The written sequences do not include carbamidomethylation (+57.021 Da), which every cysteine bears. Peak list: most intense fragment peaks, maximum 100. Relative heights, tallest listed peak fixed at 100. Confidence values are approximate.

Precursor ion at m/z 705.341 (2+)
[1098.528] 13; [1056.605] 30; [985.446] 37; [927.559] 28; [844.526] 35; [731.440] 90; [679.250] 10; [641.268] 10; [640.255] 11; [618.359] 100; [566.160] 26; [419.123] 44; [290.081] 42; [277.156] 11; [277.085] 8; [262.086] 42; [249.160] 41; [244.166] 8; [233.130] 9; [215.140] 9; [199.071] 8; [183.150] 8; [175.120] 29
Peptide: CEEM[Oxidation]IISGSLVR, 0.99
Theoretical neutral mass: 1408.6690 Da | Bond coverage: 6 of 11 | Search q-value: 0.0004 | Protein match: RL13A, ribosomal protein 13A 60S large ribosomal subunit (RL13A, B8C0R3)
Annotation:
175.120: y1 +R
618.359: y6
731.440: y7 +I
844.526: y8 +I
290.081: b2 +CE
419.123: b3 +E
566.160: b4 +M[Oxidation]
679.250: b5 +I
927.559: y9-64
1056.605: y10-64
262.086: a2
277.085: internal EM[Oxidation]

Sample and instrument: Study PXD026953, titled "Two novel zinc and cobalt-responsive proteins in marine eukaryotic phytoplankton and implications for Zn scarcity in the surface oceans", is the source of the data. Sample conditions: organism: Thalassiosira pseudonana; strain: CCMP1335; material: whole cells; treatment: cobalt added (no zinc); time: log phase; medium: EDTA-buffered trace metal seawater medium. Protease used: trypsin. Acquisition was done on Q Exactive.